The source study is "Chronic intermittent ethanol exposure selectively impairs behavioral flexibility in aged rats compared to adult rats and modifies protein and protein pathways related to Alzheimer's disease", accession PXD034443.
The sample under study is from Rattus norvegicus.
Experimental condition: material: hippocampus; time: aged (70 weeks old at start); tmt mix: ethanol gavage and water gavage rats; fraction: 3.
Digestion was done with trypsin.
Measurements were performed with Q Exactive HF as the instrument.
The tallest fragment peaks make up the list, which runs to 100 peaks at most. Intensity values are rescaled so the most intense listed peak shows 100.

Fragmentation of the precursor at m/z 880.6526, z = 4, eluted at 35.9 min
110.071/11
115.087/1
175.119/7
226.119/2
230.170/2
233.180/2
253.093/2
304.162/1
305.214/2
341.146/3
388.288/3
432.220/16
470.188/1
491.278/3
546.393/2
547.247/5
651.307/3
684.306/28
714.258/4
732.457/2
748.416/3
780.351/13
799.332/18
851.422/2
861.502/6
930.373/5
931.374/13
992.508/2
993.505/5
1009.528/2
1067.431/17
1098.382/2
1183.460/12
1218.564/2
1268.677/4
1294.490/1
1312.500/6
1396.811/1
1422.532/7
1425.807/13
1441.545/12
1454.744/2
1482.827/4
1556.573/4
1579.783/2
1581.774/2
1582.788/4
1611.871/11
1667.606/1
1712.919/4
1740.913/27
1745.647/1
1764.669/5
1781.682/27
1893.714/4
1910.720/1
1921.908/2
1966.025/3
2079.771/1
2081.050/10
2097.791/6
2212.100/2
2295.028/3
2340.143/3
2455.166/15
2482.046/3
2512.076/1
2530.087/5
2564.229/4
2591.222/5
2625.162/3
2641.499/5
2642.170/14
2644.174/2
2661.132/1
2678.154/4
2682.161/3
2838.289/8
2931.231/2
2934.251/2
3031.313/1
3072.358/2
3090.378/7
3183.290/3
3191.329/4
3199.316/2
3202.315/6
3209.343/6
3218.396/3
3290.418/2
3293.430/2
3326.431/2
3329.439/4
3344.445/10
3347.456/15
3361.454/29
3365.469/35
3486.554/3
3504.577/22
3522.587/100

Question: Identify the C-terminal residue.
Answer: R, that is, arginine.

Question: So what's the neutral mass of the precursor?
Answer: Taking the proton mass 1.00728 off the m/z and then multiplying by 4 gives 3518.581 Da.

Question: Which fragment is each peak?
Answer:
684.306  y5
799.332  y6
1067.431  y8
432.220  y3
780.351  b4
110.071  immonium H
175.119  y1
1422.532  y11-H2O
930.373  y7
547.247  y4
491.278  b2
651.307  b3
305.214  whole tag
992.508  b6
1218.564  b16-NH3 2+
304.162  y2

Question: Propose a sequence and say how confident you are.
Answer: [TMTpro]-GEC[Carbamidomethyl]EVLK[TMTpro]GEEPQDEEDHMDHDQER [99%]

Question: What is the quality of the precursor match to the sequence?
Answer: The m/z calculates to 880.6526, so the error is 0.0 ppm.